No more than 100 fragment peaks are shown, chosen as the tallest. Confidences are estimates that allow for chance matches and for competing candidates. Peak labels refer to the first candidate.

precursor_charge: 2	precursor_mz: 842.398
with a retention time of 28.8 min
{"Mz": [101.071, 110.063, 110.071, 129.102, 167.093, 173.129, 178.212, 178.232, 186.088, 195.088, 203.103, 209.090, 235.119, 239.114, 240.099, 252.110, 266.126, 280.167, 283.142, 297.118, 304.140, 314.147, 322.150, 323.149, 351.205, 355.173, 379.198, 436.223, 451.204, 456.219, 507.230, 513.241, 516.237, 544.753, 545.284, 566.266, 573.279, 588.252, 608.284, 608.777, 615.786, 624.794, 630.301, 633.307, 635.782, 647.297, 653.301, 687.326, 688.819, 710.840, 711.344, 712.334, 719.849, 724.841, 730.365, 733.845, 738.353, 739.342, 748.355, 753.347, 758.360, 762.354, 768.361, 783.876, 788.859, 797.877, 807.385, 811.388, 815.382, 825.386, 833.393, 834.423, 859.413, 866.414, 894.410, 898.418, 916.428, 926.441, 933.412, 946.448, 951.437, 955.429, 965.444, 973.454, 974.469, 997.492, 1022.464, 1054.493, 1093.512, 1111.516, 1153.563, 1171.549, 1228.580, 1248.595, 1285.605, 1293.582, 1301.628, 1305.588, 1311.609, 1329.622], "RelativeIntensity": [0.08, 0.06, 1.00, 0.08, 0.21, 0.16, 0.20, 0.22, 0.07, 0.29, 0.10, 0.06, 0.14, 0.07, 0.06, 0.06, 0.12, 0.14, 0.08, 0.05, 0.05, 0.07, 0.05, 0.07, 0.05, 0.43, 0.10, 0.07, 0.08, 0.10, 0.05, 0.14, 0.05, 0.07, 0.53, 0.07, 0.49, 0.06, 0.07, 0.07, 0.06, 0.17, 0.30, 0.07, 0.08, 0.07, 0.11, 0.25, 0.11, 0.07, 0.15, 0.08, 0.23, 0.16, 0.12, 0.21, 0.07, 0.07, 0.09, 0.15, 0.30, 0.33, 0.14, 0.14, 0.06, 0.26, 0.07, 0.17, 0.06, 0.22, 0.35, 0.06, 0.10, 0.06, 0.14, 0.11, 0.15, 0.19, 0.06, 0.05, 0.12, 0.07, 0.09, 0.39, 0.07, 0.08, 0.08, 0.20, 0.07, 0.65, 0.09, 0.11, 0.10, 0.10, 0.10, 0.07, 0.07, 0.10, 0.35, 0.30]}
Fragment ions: 101.071 (immonium Q) | 110.071 (immonium H) | 167.093 (int(GH-CO)) | 186.088 (int(GGA)) | 195.088 (int(GH)) | 209.090 (b2+) | 239.114 (int(TH)) | 252.110 (int(GHG)) | 266.126 (int(AGH)) | 280.167 (a3+) | 323.149 (int(AGHG)) | 351.205 (a4+) | 355.173 (y4+) | 379.198 (b4+) | 436.223 (b5+) | 456.219 (y5+) | 513.241 (y6+) | 545.284 (a6+) | 573.279 (b6+) | 615.786 (y15-H2O++) | 624.794 (y15++) | 630.301 (b7+) | 653.301 (y16++) | 687.326 (b8+) | 688.819 (y17++) | 711.344 (y8+) | 724.841 (b17-H2O++) | 730.365 (a9+) | 733.845 (b17++) | 738.353 (y18++) | 753.347 (b18-H2O++) | 758.360 (b9+) | 762.354 (b18++) | 768.361 (y9+) | 788.859 (b19-H2O++) | 797.877 (b19++) | 807.385 (y10-H2O+) | 825.386 (y10+) | 833.393 (precursor-H2O++) | 859.413 (b10+) | 898.418 (b11-H2O+) | 916.428 (b11+) | 926.441 (y11+) | 955.429 (b12-H2O+) | 973.454 (b12+) | 1054.493 (y13+) | 1093.512 (y14-H2O+) | 1111.516 (y14+) | 1171.549 (b14+) | 1228.580 (b15+) | 1301.628 (a16+) | 1305.588 (y16+) | 1311.609 (b16-H2O+) | 1329.622 (b16+)
Candidates, best first:
#1 [Gln->pyro-Glu]-QPVAGHGGATGGPTGTHGAA, probability 99%
Modified residues: cyclisation to pyroglutamate on the N-terminus
Cleavages seen: 17 of 19
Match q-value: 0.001
From protein: Dehydrin (LOC123452064, A0A287S8C1)
Taxon: Hordeum vulgare
Neutral mass: 1682.781 Da
Stretches of unproven order: Q1-P2, P13-T14

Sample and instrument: Species listed for the study: Hordeum vulgare subsp. vulgare and Komagataella phaffii. The study characterises the cleavage specificity of recombinant barley endoprotease B, secreted by Komagataella phaffii, in four brewing matrices (raw barley, malt, wort and beer). Matrix extracts were incubated in triplicate with the enzyme or with water as a reference. Released peptides were analysed by peptidomics to derive cleavage motifs and gluten peptide hydrolysis. The experiment did not involve protease digestion of the sample. The fragmentation method was HCD, and the measurements were made on Orbitrap Fusion Lumos.